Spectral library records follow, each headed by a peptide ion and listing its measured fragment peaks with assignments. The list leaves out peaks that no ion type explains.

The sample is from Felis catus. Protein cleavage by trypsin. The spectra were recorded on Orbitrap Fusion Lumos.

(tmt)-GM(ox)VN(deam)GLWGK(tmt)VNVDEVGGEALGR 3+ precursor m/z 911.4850
159.091	2	Imm-W
175.119	3	y1
230.170	10	intact tag
416.261	4	y4
584.324	15	b4-CH4SO
648.322	4	b4
659.350	4	y7
758.413	6	y8
864.974	4	y15++
887.456	10	y9
890.153	100	precursor-CH4SO+++
923.499	5	b13++
1002.478	3	y10
1034.060	4	y18-H2O++
1043.067	30	y18++
1100.583	6	y19++
1215.604	6	y12
1314.656	4	y13
Estimated confidence: very strong

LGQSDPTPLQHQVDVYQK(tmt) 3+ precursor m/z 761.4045
101.071	46	Imm-Q
110.071	23	Imm-H
171.113	24	b2
181.097	8	internal-PT-H2O
186.087	24	internal-GQ
199.108	12	internal-PT
230.170	35	intact tag
266.125	15	internal-QH
273.119	13	internal-GQS
299.172	18	b3
313.114	9	internal-QSD-H2O
331.125	9	internal-QSD
339.203	20	internal-PLQ
376.276	54	y1
476.261	11	internal-PLQH
487.307	7	y2-NH3
501.232	9	b5
504.335	76	y2
604.320	16	internal-PLQHQ
623.344	35	y8++
667.398	65	y3
674.363	8	internal-PTPLQH
678.368	17	y9-H2O++
703.388	13	internal-PLQHQV
766.466	39	y4
783.931	18	y11-NH3++
792.441	100	y11++
842.963	16	y12++
881.493	80	y5
891.490	54	y13++
949.007	8	y14++
980.561	71	y6
992.517	11	y15++
1091.588	13	y7-NH3
1108.620	52	y7
1245.677	40	y8
1356.719	7	y9-NH3
1373.734	12	y9
1583.867	8	y11
Estimated confidence: very strong

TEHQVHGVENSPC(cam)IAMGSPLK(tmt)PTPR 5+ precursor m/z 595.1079
110.071	14	Imm-H
175.118	9	y1
230.096	12	internal-PC(cam)-CO
230.170	24	intact tag
255.145	10	y2-NH3
258.090	16	internal-PC(cam)
395.186	7	b7++
444.721	7	b8++
470.273	17	y4
509.239	14	b9++
519.338	34	y7++
562.853	8	y8++
566.262	29	b10++
582.358	8	y9-H2O++
591.364	99	y9++
600.774	38	b11-H2O++
609.779	60	b11++
656.885	69	y10++
692.403	100	y11++
732.342	7	b6
738.320	35	b13++
748.944	23	y12++
888.432	11	b8
1131.527	7	b10
1200.538	9	b11-H2O
Estimated confidence: very strong

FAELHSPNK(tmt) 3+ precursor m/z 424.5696
110.071	31	Imm-H
120.081	100	Imm-F
191.118	17	a2
197.103	2	internal-HS-CO
201.087	3	internal-AE
219.113	5	b2
223.155	2	internal-LH-CO
225.098	11	internal-HS
230.170	19	intact tag
251.150	9	internal-LH
294.189	5	y3++
338.182	4	internal-LHS
348.156	2	b3
362.182	5	internal-ELH-H2O
376.276	36	y1
380.193	9	internal-ELH
397.230	18	y5-H2O++
406.235	4	y5++
451.230	5	internal-AELH
453.771	3	y6-H2O++
462.777	2	y6++
467.225	2	internal-ELHS
473.292	2	y2-NH3
490.319	12	y2
518.292	2	y7-H2O++
553.812	6	y8-H2O++
562.816	3	y8++
570.348	2	y3-NH3
587.371	66	y3
656.391	3	y4-H2O
674.403	40	y4
811.461	2	y5
Estimated confidence: very strong

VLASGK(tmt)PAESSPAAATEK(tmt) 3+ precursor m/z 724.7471
141.102	21	internal-PA-CO
169.097	40	internal-PA
185.165	38	a2
213.160	25	b2
230.171	62	intact tag
240.135	28	internal-PAA
311.172	18	internal-PAAA
376.277	63	y1
415.288	19	internal-GK(tmt)
502.322	15	internal-SGK(tmt)
505.320	46	y2
573.358	20	internal-ASGK(tmt)
606.367	78	y3
677.404	100	y4
748.441	64	y5
785.509	42	b6
819.478	29	y6
916.532	60	y7
945.025	12	y15++
980.546	39	y16++
Estimated confidence: very strong